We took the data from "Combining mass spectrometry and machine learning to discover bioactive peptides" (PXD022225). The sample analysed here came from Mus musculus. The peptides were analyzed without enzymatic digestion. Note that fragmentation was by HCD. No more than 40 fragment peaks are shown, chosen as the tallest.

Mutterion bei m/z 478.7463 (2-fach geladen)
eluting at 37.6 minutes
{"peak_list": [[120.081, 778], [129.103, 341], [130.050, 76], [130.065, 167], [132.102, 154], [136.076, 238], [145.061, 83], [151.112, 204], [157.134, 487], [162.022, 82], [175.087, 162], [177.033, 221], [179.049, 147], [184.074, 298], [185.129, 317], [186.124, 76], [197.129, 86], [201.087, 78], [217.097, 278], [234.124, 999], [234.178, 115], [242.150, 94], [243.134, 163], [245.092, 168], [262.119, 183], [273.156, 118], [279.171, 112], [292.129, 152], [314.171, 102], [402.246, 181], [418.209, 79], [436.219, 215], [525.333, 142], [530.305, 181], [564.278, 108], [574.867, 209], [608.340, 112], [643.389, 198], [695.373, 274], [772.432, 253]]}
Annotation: 132.102 -> y1; 608.340 -> y5; 695.373 -> y6; 262.119 -> b2; 242.150 -> y2-H2O; 243.134 -> y2-NH3; 245.092 -> b2-NH3; 234.124 -> a2; 273.156 -> int SGK; 292.129 -> int FSG; 436.219 -> int SGKY; 120.081 -> immonium F; 136.076 -> immonium Y
Match: NFSGKYQL
P(correct): 0.90
Chemical formula: C44H65N11O13 | Monoisotopic mass: 955.4763 Da | Mass error: +1.8 ppm | Intensity explained: 43% | Cleavages seen: 3 of 7 | Taxon: Mus musculus | Stretches of unproven order: N1-F2, G4-Q7